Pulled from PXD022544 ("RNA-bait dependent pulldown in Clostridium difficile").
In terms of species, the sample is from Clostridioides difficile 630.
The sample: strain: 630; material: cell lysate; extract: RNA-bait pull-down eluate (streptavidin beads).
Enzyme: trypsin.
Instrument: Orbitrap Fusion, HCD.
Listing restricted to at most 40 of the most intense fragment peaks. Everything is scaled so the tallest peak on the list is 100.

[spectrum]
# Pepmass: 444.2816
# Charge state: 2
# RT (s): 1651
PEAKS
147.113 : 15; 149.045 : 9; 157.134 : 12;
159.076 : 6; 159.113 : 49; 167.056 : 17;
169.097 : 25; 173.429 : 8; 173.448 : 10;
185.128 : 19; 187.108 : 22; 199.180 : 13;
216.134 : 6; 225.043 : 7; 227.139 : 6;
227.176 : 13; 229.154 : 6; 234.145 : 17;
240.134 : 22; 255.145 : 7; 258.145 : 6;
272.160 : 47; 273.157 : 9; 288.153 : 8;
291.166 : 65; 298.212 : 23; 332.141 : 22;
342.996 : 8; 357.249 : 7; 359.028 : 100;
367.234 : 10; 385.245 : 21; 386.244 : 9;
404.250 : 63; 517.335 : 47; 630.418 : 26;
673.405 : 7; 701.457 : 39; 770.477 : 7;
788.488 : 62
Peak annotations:
- y1, 147.113
- y2, 234.145
- y3, 291.166
- y4, 404.250
- y5, 517.335
- y6, 630.418
- y7, 701.457
- y8, 788.488
- b2, 187.108
- b3, 258.145
- y2-H2O, 216.134
- y3-H2O, 273.157
- y4-H2O, 386.244
- y8-H2O, 770.477
- b2-H2O, 169.097
- b3-H2O, 240.134
- a2, 159.113
- internal AL-CO, 157.134
- internal SA, 159.076
- internal AL, 185.128
- internal LL-CO, 199.180
- internal LL, 227.176
- internal SAL, 272.160
- internal ALL, 298.212
- internal SALL, 385.245
Putative IDs: {"VSALLLGSK": 0.99}
Matched intensity: 74%
Protein: Electron transfer flavoprotein subunit alpha (etfA3, Q18AQ5)
Location: 37-45
Species: Clostridioides difficile
Neutral mass: 886.549 Da
Order taken from the database: none